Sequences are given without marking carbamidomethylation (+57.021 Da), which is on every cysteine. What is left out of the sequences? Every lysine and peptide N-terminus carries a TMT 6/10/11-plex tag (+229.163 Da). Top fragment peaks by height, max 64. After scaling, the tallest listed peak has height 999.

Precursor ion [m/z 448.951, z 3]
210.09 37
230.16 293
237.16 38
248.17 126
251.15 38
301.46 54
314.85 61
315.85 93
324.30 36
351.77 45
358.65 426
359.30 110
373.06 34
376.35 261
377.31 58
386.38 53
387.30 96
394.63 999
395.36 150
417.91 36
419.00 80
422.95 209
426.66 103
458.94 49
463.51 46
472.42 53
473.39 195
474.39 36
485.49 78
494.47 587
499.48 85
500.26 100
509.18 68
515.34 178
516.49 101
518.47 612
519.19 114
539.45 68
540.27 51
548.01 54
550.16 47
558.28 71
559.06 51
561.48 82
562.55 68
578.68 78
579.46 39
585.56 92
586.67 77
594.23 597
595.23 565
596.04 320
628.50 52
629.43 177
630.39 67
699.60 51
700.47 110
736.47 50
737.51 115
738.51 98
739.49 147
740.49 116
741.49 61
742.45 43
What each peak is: 494.47 y6++, 358.65 y4++, 422.95 y5++, 473.39 a2, 515.34 y2-NH3, 629.43 b3, 630.39 b3 isotope
Candidates, best first:
1. QE[+14.0157]QIAKR 65%
2. MLRELPK 10%
3. another sequence or form 25%
Different peptides fit this precursor.
Measured neutral mass: 1343.831 Da

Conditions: This one is from Mus musculus. The digestion used trypsin. Instrument used: Q Exactive. Fragmentation used: CID. Low-resolution MS/MS; allow 0.5 m/z on fragment masses.